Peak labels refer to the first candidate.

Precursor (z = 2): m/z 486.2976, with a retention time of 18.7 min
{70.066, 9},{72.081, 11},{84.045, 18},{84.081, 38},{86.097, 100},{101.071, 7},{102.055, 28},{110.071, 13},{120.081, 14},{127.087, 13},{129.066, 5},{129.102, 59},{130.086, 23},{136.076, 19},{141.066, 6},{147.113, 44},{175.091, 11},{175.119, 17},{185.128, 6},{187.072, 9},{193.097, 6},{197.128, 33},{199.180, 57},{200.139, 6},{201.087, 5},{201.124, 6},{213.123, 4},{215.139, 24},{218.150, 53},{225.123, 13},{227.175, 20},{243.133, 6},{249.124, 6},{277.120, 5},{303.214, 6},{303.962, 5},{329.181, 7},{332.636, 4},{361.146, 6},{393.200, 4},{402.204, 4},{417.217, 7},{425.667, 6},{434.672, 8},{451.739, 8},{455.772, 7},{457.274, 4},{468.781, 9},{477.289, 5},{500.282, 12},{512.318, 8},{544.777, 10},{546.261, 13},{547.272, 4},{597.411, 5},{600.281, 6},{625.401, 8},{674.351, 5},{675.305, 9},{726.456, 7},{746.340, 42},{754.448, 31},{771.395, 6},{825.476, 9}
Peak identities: y1 +K at 147.113, y2 +A at 218.150, b3 +EKA at 329.181, b4 +K at 457.274, b7 +TPV at 754.448, b8 +A at 825.476, y1-H2O at 129.102, y1-NH3 at 130.086, y2-H2O at 200.139, y2-NH3 at 201.124, y6-H2O at 625.401, a1 at 102.055, parent-H2O 2+ at 477.289, imm P at 70.066, imm V at 72.081, imm E-H2O at 84.045, imm K-NH3 at 84.081
Best candidate: EKAKTPVAK, 0.65
Precursor neutral mass: 970.581 Da
Likely co-fragmented peptide: LLAEENQR/2 at m/z 486.76, with y1 at 175.119, b2 at 227.175, y3 at 417.217, y4 at 546.261, y5 at 675.305, y6 at 746.340

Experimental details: organism=Mus musculus. For digestion, trypsin was used. Setup: Q Exactive HF, HCD.